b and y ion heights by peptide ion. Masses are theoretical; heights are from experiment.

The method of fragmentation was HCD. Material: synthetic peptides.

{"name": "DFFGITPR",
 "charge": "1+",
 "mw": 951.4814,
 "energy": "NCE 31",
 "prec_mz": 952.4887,
 "ions": [[175.119, 15, "y1"], [263.103, 8, "b2"], [272.172, 23, "y2"], [373.219, 7, "y3"], [410.171, 8, "b3"], [467.193, 35, "b4"], [543.325, 6, "y5"], [580.277, 8, "b5"], [681.324, 16, "b6"], [837.462, 100, "y7"]]}

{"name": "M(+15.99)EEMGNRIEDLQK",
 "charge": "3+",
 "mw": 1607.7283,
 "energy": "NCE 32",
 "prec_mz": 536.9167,
 "ions": [[147.113, 70, "y1"], [275.171, 16, "y2"], [277.085, 28, "b2"], [388.255, 45, "y3"], [406.128, 24, "b3"], [451.259, 6, "y7^2"], [503.282, 13, "y4"], [508.280, 12, "y8^2"], [536.791, 100, "y9^2"], [602.311, 81, "y10^2"], [611.247, 11, "b10^2"], [632.325, 13, "y5"], [666.832, 89, "y11^2"], [731.354, 38, "y12^2"], [745.409, 16, "y6"], [1072.575, 3, "y9"], [1221.487, 4, "b10"], [1334.572, 2, "b11"]]}

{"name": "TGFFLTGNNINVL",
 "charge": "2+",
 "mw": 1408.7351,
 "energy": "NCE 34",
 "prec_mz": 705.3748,
 "ions": [[132.102, 31, "y1"], [159.076, 18, "b2"], [231.170, 41, "y2"], [306.145, 100, "b3"], [453.213, 36, "b4"], [566.297, 31, "b5"], [667.345, 15, "b6"], [724.366, 6, "b7"], [838.409, 11, "b8"], [952.452, 51, "b9"], [1065.536, 28, "b10"], [1179.579, 12, "b11"]]}

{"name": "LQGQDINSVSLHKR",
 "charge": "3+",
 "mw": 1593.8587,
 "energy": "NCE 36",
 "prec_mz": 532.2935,
 "ions": [[175.119, 32, "y1"], [242.150, 32, "b2"], [299.171, 3, "b3"], [303.214, 18, "y2"], [320.698, 11, "y5^2"], [370.232, 3, "y6^2"], [413.748, 12, "y7^2"], [440.273, 28, "y3"], [470.770, 19, "y8^2"], [527.312, 5, "y9^2"], [553.357, 18, "y4"], [584.825, 11, "y10^2"], [640.389, 100, "y5"], [677.365, 20, "y12^2"], [739.457, 31, "y6"], [826.489, 52, "y7"], [940.532, 81, "y8"], [1053.616, 17, "y9"], [1168.643, 17, "y10"]]}

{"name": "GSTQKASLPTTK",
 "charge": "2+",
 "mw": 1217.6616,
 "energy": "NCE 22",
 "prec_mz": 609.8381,
 "ions": [[147.113, 19, "y1"], [246.108, 6, "b3"], [248.160, 18, "y2"], [349.208, 6, "y3"], [374.167, 15, "b4"], [446.261, 100, "y4"], [487.287, 14, "y9^2"], [502.262, 13, "b5"], [537.811, 38, "y10^2"], [559.345, 15, "y5"], [573.299, 26, "b6"], [581.327, 11, "y11^2"], [646.377, 41, "y6"], [660.331, 15, "b7"], [717.414, 97, "y7"], [773.415, 59, "b8"], [845.509, 38, "y8"], [870.468, 6, "b9"], [971.516, 9, "b10"], [1072.563, 12, "b11"]]}

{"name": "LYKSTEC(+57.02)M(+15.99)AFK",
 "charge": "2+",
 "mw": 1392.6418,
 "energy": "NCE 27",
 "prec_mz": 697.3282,
 "ions": [[147.113, 10, "y1"], [277.155, 14, "b2"], [294.181, 8, "y2"], [405.250, 6, "b3"], [492.282, 11, "b4"], [550.741, 11, "b9^2"], [559.254, 100, "y9^2"], [640.786, 30, "y10^2"], [672.284, 13, "y5"], [722.372, 5, "b6"], [801.327, 9, "y6"], [902.375, 19, "y7"], [989.407, 91, "y8"], [1100.475, 7, "b9"], [1117.502, 31, "y9"], [1247.543, 6, "b10"], [1280.565, 4, "y10"]]}

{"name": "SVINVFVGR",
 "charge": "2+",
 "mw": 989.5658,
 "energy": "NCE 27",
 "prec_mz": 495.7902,
 "ions": [[175.119, 3, "y1"], [187.108, 47, "b2"], [232.140, 10, "y2"], [300.192, 10, "b3"], [331.209, 14, "y3"], [402.740, 17, "y7^2"], [414.235, 9, "b4"], [478.277, 70, "y4"], [513.303, 7, "b5"], [577.346, 43, "y5"], [691.389, 100, "y6"], [804.473, 85, "y7"]]}

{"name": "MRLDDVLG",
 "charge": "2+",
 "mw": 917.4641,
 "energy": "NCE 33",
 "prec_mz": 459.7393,
 "ions": [[189.123, 11, "y2"], [316.147, 2, "b5^2"], [516.260, 4, "b4"], [631.287, 100, "b5"], [730.355, 52, "b6"]]}